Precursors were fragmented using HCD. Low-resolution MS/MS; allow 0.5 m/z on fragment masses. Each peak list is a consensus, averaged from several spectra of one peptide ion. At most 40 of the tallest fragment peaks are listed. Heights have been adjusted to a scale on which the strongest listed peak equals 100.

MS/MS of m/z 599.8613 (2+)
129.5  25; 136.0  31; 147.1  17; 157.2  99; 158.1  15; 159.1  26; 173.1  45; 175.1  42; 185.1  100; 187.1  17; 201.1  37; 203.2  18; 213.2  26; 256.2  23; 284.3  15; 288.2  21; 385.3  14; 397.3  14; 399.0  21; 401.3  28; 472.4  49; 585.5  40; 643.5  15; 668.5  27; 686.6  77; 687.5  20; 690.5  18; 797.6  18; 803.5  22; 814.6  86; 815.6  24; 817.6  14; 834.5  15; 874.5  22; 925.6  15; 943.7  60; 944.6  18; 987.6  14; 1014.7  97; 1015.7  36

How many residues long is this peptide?
11 amino acid residues.

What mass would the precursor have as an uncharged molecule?
1197.708 Da; that is (m/z − 1.00728) times 2.

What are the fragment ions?
mz,ion
175.1,y1 +R
288.2,y2 +L
401.3,y3 +L
472.4,y4 +A
585.5,y5 +L
686.6,y6 +T
814.6,y7 +Q
943.7,y8 +E
1014.7,y9 +A
185.1,b2 +AL
256.2,b3 +A
385.3,b4 +E
668.5,y6-H2O
797.6,y7-NH3
925.6,y8-H2O
157.2,a2
687.5,y6 M+1
815.6,y7 M+1
944.6,y8 M+1
1015.7,y9 M+1

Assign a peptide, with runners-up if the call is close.
ALAEQTLALLR
Estimated probability: 99%
Alternatives: none found

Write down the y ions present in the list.
y1, y2, y3, y4, y5, y6, y7, y8 and y9.

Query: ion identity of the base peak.
m/z 185.1 is labelled b2, which refers to the first 2 residues (AL), charge 1+.